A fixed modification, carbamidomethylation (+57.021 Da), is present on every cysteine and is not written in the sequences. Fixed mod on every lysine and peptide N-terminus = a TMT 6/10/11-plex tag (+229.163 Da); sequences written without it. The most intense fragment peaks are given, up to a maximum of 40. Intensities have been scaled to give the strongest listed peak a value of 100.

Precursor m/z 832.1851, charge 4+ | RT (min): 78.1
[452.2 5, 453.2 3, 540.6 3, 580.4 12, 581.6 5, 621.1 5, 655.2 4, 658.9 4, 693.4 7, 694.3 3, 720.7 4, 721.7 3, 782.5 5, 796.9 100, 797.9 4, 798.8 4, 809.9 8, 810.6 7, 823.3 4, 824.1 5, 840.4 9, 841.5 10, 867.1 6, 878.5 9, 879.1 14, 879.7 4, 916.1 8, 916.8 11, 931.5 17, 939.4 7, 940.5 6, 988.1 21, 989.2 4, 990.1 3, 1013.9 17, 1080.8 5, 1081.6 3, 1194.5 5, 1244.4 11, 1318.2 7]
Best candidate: DAAHLVNQDDPNVLEIWNLVFIQYNR
Probability: 90%
Mods: only the fixed ones; Chemical formula: C148[13C]4H230N39[15N]O44; Calculated monoisotopic mass: 3324.7094 Da; Precursor error: +0.6 ppm; Intensity explained: 15%; Species: Homo sapiens; Measured neutral mass: 3324.711 Da; Order not fixed by the main ion series: D1-V13, L14-W17, N18-L19, Y24-R26
Assigned peaks:
- 452.2: y3
- 580.4: y4
- 693.4: y5
- 694.3: y5 13C
- 809.9: b13++
- 840.4: y6
- 939.4: y7
- 1080.8: b17++

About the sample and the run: Sample from Homo sapiens. Protease for the digest: trypsin. The peptide ions were fragmented by CID; the mass spectrometer was Orbitrap Fusion. Fragments were measured at unit resolution, so match them within 0.5 m/z.